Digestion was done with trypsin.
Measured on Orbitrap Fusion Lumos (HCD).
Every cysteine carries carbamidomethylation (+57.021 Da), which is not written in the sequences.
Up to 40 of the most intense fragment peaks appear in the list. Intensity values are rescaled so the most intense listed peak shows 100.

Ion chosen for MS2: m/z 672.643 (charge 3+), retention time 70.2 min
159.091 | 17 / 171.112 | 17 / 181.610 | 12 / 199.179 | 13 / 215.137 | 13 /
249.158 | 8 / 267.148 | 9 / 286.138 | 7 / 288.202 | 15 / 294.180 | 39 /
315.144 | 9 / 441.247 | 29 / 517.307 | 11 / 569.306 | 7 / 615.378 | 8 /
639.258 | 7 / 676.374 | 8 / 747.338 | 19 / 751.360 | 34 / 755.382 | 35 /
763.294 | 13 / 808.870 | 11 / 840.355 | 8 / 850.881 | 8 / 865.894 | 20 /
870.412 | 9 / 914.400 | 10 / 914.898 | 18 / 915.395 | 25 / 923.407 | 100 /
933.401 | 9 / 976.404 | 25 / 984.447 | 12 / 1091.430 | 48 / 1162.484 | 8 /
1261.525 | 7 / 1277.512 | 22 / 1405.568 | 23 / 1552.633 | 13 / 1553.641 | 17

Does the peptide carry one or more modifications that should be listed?
Nope.

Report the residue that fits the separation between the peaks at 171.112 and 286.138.
That is a gap of 115.026, so it matches aspartate (D) (residue mass 115.027).

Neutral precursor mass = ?
2014.907 Da, calculated as (m/z − 1.00728) × 3.

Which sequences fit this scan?
GIDNDFRDVNDWQFFK
Est. probability: 99%

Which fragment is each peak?
159.091 -> W immonium | 171.112 -> b2 | 286.138 -> b3 | 294.180 -> y2 | 315.144 -> internal WQ | 441.247 -> y3 | 569.306 -> y4 | 751.360 -> y11^2+ | 755.382 -> y5 | 808.870 -> y12^2+ | 865.894 -> y13^2+ | 870.412 -> y6 | 914.400 -> y14-18^2+ | 914.898 -> y14-17^2+ | 915.395 -> b8-18 | 923.407 -> y14^2+ | 933.401 -> b8 | 984.447 -> y7

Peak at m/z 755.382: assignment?
The ion y5 accounts for m/z 755.382: the last 5 residues (WQFFK), charge 1+.

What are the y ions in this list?
y2, y3, y4, y5, y6, y7, y11, y12, y13 and y14.

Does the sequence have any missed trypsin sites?
After R7; 1 in total.

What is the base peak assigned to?
m/z 923.407 represents y14^2+, namely the last 14 residues (DNDFRDVNDWQFFK), charge 2+.